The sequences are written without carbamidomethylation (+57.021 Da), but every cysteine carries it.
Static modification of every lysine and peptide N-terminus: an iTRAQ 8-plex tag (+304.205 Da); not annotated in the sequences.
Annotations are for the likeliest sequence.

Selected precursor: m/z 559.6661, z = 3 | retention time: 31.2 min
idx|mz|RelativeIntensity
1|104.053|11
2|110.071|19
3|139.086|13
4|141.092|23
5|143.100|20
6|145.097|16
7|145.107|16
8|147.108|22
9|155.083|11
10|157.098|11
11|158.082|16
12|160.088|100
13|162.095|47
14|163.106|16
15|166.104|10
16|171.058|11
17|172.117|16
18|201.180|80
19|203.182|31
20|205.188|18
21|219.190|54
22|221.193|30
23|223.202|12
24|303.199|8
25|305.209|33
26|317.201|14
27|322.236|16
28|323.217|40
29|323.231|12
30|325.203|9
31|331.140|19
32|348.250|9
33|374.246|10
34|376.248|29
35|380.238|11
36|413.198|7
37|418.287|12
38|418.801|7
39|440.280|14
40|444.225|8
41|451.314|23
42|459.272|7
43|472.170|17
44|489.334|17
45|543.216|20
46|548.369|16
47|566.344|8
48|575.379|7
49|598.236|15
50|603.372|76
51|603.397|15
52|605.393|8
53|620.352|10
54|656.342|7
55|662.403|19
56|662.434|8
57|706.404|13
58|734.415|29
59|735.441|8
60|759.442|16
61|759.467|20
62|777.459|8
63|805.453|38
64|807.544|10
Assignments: 451.314 is y1, 548.369 is y2, 605.393 is y3, 303.199 is y3 2+, 662.403 is y4, 759.467 is y5, 380.238 is y5 2+, 376.248 is b1, 489.334 is b2, 603.372 is b3, 734.415 is b4, 805.453 is b5, 348.250 is a1, 575.379 is a3, 777.459 is a5, 104.053 is immonium M, 305.209 is cleaved tag
First choice: ALNMAIPGGPK - 99%
Mods: only the fixed ones
Elemental formula: C61[13C]14H129N19[15N]2O19S
Calculated monoisotopic mass: 1675.9905 Da
Error: -8.3 ppm
Matched intensity: 28%
Cleavages seen: 10 of 10
From protein: Pre-mRNA-processing-splicing factor 8 (Prpf8, Q99PV0)
Protein's organism: Mus musculus
Order not fixed by the main ion series: none

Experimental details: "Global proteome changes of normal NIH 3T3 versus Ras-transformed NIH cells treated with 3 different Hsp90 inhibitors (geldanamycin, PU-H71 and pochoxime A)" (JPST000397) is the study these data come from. Species sampled: Mus musculus. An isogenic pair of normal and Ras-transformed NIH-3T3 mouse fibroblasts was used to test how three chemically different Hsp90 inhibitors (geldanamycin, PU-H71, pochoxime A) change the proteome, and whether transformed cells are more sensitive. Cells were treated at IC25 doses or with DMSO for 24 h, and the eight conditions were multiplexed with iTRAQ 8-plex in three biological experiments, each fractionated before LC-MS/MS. Protease: trypsin. Analysis was carried out on TripleTOF 5600.